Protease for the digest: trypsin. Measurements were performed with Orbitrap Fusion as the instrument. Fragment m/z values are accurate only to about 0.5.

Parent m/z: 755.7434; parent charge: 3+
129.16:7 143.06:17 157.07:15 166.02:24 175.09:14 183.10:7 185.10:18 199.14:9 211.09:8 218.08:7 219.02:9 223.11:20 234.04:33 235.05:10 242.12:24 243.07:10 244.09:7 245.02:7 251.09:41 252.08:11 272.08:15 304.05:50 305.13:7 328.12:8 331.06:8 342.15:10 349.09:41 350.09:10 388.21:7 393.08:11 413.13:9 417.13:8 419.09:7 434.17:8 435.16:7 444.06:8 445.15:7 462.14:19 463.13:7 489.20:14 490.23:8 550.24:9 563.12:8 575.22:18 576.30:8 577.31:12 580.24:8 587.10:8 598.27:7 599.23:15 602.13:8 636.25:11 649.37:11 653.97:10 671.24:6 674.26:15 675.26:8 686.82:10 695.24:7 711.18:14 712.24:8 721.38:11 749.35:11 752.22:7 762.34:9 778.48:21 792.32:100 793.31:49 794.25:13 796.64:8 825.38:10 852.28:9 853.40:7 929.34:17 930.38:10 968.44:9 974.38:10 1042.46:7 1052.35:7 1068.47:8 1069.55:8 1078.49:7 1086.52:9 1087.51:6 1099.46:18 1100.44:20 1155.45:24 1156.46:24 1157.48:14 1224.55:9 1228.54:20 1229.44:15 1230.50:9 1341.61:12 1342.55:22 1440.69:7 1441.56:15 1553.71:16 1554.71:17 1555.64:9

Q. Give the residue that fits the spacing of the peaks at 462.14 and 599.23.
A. The gap equals 137.09 and corresponds to histidine (H), which has a residue mass of 137.06.

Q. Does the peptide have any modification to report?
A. No modification to report.

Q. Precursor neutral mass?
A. The value is 2264.208 Da, the product of (m/z − 1.00728) and 3.

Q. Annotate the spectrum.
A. 157.07 = y1-H2O, 175.09 = y1, 223.11 = a2, 234.04 = b2-NH3, 251.09 = b2, 304.05 = y2, 413.13 = b7++, 419.09 = y3, 434.17 = a4, 444.06 = b4-H2O, 462.14 = b4, 463.13 = b4 13C, 550.24 = y9++, 599.23 = b5, 602.13 = y15+++, 671.24 = y11++, 792.32 = y6, 793.31 = y6 13C, 825.38 = b7, 929.34 = y7, 930.38 = y7 13C, 1042.46 = y8, 1099.46 = y9, 1228.54 = y10, 1229.44 = y10 13C, 1341.61 = y11, 1440.69 = y12, 1553.71 = y13, 1554.71 = y13 13C

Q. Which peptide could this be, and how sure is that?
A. IHPNHIIVIEGLHPLYDER
Confidence in the match: secure, 99%

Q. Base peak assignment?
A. m/z 792.32 is y6: the last 6 residues (PLYDER), charge 1+.

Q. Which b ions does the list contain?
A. b2, b4, b5 and b7.

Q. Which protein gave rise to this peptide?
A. phosphoribulokinase (Tery_3654, Q10YF7), residues 101 to 119.